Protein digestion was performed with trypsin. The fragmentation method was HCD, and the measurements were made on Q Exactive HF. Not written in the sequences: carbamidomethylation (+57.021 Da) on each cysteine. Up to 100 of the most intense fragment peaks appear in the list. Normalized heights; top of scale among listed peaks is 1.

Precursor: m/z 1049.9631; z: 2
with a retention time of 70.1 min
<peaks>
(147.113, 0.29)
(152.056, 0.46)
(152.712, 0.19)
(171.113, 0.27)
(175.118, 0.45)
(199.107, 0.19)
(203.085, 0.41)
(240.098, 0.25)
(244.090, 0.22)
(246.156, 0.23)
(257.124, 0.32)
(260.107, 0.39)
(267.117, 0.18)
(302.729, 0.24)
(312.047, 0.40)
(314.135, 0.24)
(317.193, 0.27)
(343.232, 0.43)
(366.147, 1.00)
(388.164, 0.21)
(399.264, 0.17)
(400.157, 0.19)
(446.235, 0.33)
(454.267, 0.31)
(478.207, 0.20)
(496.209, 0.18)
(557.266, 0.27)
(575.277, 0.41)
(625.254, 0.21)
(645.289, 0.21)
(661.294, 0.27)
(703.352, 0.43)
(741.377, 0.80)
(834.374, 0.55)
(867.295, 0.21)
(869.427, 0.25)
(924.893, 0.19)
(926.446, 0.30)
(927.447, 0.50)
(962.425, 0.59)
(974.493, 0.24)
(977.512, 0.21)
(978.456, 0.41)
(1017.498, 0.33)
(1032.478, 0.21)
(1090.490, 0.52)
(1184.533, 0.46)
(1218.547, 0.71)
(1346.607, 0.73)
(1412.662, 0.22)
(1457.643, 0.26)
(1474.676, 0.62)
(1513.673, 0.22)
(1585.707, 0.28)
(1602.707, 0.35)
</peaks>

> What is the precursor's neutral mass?
2097.912 Da, obtained as 2 × (m/z − 1.00728).

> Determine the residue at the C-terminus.
Arginine (R)

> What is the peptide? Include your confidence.
MAYMQQQQQQMQEEAAR (confidence 99%)

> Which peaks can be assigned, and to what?
b3: 366.147
y11: 1346.607
y10: 1218.547
y12: 1474.676
y8: 962.425
y7: 834.374
y9: 1090.490
y1: 175.118
y5: 575.277
b2: 203.085
internal MQ: 260.107
y4: 446.235
internal QQ: 257.124
y13-NH3: 1585.707
y5-H2O: 557.266
y3: 317.193
y12-NH3: 1457.643
y2: 246.156
internal MQQ: 388.164

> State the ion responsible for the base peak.
m/z 366.147 is due to b3, that is, the first 3 residues (MAY), charge 1+.

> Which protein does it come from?
Uncharacterized protein C51G7.4 (C51G7.4, Q9N5W1, Caenorhabditis elegans), residues 242 to 258; it is shared, with other genes numbering 2.

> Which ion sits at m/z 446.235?
The identity of the m/z 446.235 peak is y4: the last 4 residues (EAAR), charge 1+.

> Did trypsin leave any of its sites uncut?
None.